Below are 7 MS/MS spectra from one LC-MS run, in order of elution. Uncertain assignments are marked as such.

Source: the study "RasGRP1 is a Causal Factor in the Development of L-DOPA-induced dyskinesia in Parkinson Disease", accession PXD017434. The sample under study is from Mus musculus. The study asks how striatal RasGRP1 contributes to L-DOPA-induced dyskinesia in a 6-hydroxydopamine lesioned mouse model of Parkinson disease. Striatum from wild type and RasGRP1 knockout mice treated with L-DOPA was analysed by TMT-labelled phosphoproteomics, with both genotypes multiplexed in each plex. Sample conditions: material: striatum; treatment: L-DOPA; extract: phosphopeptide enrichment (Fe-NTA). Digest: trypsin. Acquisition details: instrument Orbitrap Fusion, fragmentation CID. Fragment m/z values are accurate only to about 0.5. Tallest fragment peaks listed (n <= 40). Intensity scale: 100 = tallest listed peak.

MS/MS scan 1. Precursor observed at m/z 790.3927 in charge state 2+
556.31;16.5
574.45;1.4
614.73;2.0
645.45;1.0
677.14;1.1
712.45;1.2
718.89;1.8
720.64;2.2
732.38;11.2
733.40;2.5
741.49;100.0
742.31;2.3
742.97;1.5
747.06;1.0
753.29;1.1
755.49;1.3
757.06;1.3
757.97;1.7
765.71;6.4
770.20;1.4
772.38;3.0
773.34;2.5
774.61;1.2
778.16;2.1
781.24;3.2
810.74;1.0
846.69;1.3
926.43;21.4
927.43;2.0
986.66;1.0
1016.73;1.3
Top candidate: [+229.1629]-SRT[+79.9663]PPSAPSQSR
Certainty: 75%
Lower-ranked matches: [+229.1629]-S[+79.9663]RTPPSAPSQSR - 10%
Organism: Mus musculus
Annotated peaks for the first candidate: 556.31: b3-98 or y5-18; 732.38: y7; 741.49: prec-98^2; 926.43: y9; 927.43: y9 13C

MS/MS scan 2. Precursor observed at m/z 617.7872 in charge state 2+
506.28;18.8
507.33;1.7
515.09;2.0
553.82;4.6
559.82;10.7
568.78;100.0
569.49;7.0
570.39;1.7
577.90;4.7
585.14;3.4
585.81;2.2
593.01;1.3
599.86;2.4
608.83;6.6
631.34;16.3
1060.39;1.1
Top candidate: [+229.1629]-ASSSS[+79.9663]PYAR
Certainty: 30%
Lower-ranked matches: [+229.1629]-AS[+79.9663]SSSPYAR - 20%; [+229.1629]-ASS[+79.9663]SSPYAR - 20%; [+229.1629]-ASSS[+79.9663]SPYAR - 20%
Organism: Mus musculus
Annotated peaks for the first candidate: 506.28: y4; 507.33: y4 13C; 568.78: prec-98^2; 608.83: prec-18^2; 631.34: b5-98; 1060.39: b8

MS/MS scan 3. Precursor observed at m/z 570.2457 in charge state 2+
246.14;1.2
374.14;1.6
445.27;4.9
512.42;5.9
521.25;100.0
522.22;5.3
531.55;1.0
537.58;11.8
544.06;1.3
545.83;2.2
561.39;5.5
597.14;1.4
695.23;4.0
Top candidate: [+42.0106]-S[+79.9663]GTNNVAQAR
Certainty: 50%
Lower-ranked matches: [+42.0106]-SGT[+79.9663]NNVAQAR - 40%
Organism: Mus musculus
Annotated peaks for the first candidate: 246.14: y2; 374.14: y3; 445.27: y4; 521.25: prec-98^2; 561.39: prec-18^2; 695.23: b6

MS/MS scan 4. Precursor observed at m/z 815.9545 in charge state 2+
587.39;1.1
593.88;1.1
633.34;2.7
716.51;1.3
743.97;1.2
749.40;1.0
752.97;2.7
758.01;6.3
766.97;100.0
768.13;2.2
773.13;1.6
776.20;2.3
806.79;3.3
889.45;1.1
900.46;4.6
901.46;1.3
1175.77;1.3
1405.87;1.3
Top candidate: [+229.1629]-K[+229.1629]TET[+79.9663]QEK[+229.1629]
Certainty: 65%
Lower-ranked matches: [+229.1629]-K[+229.1629]T[+79.9663]ETQEK[+229.1629] - 30%
Annotated peaks for the first candidate: 587.39: b1; 633.34: y3; 716.51: y4-98; 766.97: prec-98^2; 806.79: prec-18^2; 900.46: b4-98; 901.46: b4-98 13C

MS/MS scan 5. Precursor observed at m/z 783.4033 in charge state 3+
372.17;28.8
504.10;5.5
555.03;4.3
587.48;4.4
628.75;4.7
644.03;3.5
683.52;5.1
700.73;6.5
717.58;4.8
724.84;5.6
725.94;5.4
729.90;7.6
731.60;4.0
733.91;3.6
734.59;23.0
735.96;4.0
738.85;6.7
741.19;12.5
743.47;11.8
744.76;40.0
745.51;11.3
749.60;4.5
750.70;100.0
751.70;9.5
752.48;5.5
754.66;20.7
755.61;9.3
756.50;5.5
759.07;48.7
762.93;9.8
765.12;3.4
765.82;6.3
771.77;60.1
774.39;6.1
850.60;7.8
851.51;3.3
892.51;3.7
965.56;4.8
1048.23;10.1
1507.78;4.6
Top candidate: [+229.1629]-K[+229.1629]SS[+79.9663]PSTGSLDSGNESK[+229.1629]
Certainty: 85%
Lower-ranked matches: [+229.1629]-K[+229.1629]S[+79.9663]SPSTGSLDSGNESK[+229.1629] - 5%
Modified residues: a TMT 6/10/11-plex tag on the N-terminus, a TMT 6/10/11-plex tag on K1, phosphorylation on S3 and a TMT 6/10/11-plex tag on K16; Error: +0.2 ppm; Organism: Mus musculus
Annotated peaks for the first candidate: 372.17: b3-98^2; 587.48: b1; 683.52: b9-18^2; 700.73: b10-98^2; 741.19: b10-18^2; 743.47: b3-98; 744.76: b11-98^2; 745.51: y13-18^2 or y5-18; 750.70: prec-98^3; 754.66: y13^2; 850.60: y6; 851.51: y6 13C; 965.56: y7; 1507.78: y13

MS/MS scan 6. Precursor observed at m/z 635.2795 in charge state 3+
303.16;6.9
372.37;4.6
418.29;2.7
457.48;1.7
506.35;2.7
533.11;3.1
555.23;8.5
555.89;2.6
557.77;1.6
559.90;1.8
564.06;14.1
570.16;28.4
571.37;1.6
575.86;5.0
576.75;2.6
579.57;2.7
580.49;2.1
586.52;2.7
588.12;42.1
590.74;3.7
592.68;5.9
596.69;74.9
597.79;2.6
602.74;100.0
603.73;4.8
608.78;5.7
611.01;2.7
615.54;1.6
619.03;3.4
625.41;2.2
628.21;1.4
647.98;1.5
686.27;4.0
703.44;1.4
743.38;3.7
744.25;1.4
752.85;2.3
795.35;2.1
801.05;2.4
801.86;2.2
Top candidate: [+229.1629]-K[+229.1629]SS[+79.9663]TS[+79.9663]FDDDAGR
Certainty: 45%
Lower-ranked matches: [+229.1629]-K[+229.1629]S[+79.9663]STS[+79.9663]FDDDAGR - 25%; [+229.1629]-K[+229.1629]SS[+79.9663]T[+79.9663]SFDDDAGR - 15%; [+229.1629]-K[+229.1629]S[+79.9663]ST[+79.9663]SFDDDAGR - 5%
Organism: Mus musculus
Annotated peaks for the first candidate: 303.16: y3; 372.37: b3-98^2; 418.29: y4; 506.35: b5-98^2; 533.11: y5; 555.23: b5^2; 602.74: prec-98^3; 686.27: b7^2; 743.38: b3-98; 744.25: b3-98 13C; 795.35: y7

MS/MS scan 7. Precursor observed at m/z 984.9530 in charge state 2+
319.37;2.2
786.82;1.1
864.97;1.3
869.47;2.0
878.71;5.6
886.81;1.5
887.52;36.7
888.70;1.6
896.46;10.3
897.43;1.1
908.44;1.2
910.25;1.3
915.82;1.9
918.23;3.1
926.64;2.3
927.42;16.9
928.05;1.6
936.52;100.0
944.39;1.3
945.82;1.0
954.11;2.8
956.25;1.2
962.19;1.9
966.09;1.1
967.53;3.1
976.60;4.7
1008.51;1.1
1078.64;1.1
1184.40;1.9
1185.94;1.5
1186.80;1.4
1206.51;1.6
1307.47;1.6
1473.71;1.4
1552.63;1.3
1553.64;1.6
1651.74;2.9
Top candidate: [+229.1629]-SRTAS[+79.9663]LTSAAS[+79.9663]IDGSR
Certainty: 20%
Lower-ranked matches: [+229.1629]-S[+79.9663]RTASLTSAAS[+79.9663]IDGSR - 15%; [+229.1629]-SRT[+79.9663]ASLTSAAS[+79.9663]IDGSR - 5%; [+229.1629]-SRTAS[+79.9663]LTS[+79.9663]AASIDGSR - 5%
Annotated peaks for the first candidate: 319.37: y3; 1552.63: b13-98; 1553.64: b13-98 13C